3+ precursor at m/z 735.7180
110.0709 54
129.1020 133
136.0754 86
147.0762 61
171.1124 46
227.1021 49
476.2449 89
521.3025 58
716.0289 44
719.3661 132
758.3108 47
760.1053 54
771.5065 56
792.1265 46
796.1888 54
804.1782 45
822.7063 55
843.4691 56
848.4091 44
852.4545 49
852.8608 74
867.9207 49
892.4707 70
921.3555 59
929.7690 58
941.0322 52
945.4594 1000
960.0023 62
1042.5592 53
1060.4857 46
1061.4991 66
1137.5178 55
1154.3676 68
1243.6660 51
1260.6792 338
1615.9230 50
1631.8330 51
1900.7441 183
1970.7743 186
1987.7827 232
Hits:
- VALLKVFTDSADPEGSVSQKN - 90%
Elemental formula: C96H157N25O34
Monoisotopic mass: 2204.1325 Da
Cleavages seen: 7 of 20
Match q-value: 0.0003
Protein: Transmembrane protein 123 (TMEM123, A0A3Q1M582)
Position in protein: 20-40
Observed mass: 2204.132 Da
Peak annotations: 945.4594 y9+, 1260.6792 b12+, 719.3661 y7+, 476.2449 y4+, 771.5065 b7+, 227.1021 internal-PE, 171.1124 b2+, 1060.4857 y10+, 848.4091 y8+

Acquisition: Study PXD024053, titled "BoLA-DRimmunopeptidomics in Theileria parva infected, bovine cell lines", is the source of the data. The biological material was derived from Bos taurus. Proteolytic digestion was not part of the sample preparation.